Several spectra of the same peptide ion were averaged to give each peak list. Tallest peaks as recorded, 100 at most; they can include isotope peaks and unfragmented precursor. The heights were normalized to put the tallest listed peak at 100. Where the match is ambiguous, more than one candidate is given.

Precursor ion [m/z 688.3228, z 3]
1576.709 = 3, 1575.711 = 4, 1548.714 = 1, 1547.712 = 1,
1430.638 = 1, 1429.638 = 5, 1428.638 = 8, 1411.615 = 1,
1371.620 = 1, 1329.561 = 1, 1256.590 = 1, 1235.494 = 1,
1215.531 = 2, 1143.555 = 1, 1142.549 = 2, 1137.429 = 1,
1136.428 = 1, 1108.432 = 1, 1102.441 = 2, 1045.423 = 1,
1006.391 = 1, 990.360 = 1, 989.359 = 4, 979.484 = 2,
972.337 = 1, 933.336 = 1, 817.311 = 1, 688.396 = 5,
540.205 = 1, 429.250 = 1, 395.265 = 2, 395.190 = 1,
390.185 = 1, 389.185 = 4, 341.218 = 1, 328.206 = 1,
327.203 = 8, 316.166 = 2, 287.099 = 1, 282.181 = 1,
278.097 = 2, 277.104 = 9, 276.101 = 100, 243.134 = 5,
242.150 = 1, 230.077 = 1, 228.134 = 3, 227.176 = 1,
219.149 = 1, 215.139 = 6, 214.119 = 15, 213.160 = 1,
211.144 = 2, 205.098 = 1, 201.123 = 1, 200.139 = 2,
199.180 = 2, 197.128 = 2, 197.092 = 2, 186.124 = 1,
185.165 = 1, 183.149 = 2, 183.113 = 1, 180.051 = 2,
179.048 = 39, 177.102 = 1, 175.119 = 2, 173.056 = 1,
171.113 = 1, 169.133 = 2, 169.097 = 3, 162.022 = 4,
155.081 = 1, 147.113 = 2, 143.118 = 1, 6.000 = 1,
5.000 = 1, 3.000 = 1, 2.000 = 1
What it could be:
1) VNLIGEHTDYNDGFVLPC(cam) (99%)
Elemental formula: C91H135N23O30S
Calculated monoisotopic mass: 2061.9466 Da
Intensity explained: 79%
Residues whose order the peaks leave open: V1-N2, I4-D9
Matched peaks:
internal IG-28	143.118
internal IG	171.113
internal DG	173.056
internal GF-28	177.102
y1	179.048
y1 13C	180.051
internal LP-28	183.149
internal VL-28	185.165
a2	186.124
b2-17	197.092
internal LI-28	199.180
internal NL-28	200.139
internal GF	205.098
internal LP	211.144
internal VL	213.160
b2	214.119
internal LI	227.176
internal NL	228.134
internal ND	230.077
y2	276.101
y2 13C	277.104
internal NDG	287.099
b3	327.203
b3 13C	328.206
internal NLI	341.218
y3	389.185
y3 13C	390.185
b9	979.484
b10	1142.549
b10 13C	1143.555
b11	1256.590
b12	1371.620
b13-17	1411.615
b13	1428.638
b13 13C	1429.638
b13 13C2	1430.638
a14	1547.712
a14 13C	1548.714
b14	1575.711
b14 13C	1576.709

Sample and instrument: Organism of origin: Escherichia coli. Frag. method: HCD.